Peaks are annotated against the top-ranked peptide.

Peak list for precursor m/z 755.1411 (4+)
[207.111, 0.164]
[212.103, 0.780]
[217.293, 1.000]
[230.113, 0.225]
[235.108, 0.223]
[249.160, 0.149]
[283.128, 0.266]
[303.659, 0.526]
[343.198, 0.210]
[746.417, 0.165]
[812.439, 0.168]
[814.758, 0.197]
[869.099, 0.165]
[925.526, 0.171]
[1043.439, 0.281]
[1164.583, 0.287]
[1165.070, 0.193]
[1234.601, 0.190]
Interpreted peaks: 212.103 b3-H2O; 230.113 b3; 343.198 b4; 812.439 y7; 925.526 y8; 1164.583 y21^2+
Matches:
1) ASAIAYINANTFVQKENAGEIGHKVSER (confidence 60%)

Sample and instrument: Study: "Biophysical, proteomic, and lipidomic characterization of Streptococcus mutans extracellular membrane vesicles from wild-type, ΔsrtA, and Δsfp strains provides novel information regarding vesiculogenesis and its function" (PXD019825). Taxonomy: Streptococcus mutans serotype C. Sample details: material: cytoplasmic membrane; medium: Terleckyj defined medium; genotype: wild type. The proteins were cleaved with trypsin. What were the spectra measured on? Q Exactive HF.